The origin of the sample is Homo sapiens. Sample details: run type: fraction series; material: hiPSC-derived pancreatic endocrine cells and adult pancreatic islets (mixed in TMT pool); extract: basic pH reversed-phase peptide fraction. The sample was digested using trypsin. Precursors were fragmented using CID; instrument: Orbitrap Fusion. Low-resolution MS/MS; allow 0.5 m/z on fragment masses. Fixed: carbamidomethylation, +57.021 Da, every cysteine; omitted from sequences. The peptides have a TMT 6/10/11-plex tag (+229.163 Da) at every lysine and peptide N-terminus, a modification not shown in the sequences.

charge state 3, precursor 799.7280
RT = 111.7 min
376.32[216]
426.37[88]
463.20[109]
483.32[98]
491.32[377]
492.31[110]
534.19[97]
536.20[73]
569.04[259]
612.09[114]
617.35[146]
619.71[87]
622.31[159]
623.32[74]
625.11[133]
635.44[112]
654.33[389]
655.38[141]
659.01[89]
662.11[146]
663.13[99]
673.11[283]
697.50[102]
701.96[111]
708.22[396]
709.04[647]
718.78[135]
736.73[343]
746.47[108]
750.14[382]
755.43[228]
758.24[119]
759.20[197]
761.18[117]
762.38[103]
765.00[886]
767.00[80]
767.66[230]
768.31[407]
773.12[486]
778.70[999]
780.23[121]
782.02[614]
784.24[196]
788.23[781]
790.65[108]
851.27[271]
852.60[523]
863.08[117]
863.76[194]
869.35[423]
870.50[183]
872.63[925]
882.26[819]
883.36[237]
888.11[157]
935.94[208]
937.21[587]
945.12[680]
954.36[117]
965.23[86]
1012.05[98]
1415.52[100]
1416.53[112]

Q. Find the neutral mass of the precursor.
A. It is 2396.162 Da, since (m/z − 1.00728) × 3 gives that value.

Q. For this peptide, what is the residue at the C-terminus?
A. Lysine, symbol K.

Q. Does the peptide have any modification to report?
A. No, nothing to report.

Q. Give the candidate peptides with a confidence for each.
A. DYNPYPYSDAINTYDK, firm, 99%

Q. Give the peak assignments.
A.
ion	m/z
y1	376.32
y2	491.32
y2 13C	492.31
b3	622.31
b3 13C	623.32
y3	654.33
y3 13C	655.38
b9²⁺	673.11
b10²⁺	708.22
y4	755.43
y11²⁺	758.24
b11²⁺	765.00
y5	869.35
y5 13C	870.50
b13²⁺	872.63
b14-H2O²⁺ or y14²⁺	945.12
b10	1415.52